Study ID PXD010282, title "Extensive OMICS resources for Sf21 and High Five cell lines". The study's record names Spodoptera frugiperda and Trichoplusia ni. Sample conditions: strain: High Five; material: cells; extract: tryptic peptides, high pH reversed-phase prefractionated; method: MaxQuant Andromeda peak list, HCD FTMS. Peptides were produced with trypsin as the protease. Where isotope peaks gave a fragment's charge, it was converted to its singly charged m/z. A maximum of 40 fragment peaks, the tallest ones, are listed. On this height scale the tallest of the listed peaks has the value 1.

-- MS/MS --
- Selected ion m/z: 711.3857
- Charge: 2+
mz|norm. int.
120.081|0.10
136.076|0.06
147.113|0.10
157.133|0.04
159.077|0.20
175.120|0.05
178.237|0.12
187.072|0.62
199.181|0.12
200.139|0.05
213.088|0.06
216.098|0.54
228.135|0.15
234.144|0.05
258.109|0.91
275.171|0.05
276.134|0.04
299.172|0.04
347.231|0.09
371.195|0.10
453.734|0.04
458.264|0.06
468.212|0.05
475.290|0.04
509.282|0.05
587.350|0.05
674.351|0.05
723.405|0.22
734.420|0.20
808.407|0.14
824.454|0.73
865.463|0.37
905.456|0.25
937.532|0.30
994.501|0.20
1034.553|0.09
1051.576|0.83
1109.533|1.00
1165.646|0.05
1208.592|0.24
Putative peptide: DAAINITTFQLSK
Match probability: 99%
Mods: none
Molecular formula: C63H104N16O21
Calculated mass: 1420.7562 Da
Error: +0.5 ppm
Backbone bonds with an ion: 10 of 12
Protein: tRNA (34-2'-O)-methyltransferase regulator WDR6 (LOC113500277, A0A7E5W840)
Residues: 612-624
Neutral mass: 1420.757 Da
Residues the ladder does not order: D1-A2, T8-F9
Peaks accounted for:
- 120.081: imm. F
- 147.113: y(1)
- 159.077: a(2)
- 187.072: b(2)
- 200.139: internal IN-CO
- 228.135: internal IN
- 234.144: y(2)
- 258.109: b(3)
- 276.134: internal FQ
- 299.172: internal AIN
- 347.231: y(3)
- 371.195: b(4)
- 458.264: y(4)-NH3
- 468.212: b(5)-NH3
- 475.290: y(4)
- 723.405: y(6)
- 824.454: y(7)
- 937.532: y(8)
- 1034.553: y(9)-NH3
- 1051.576: y(9)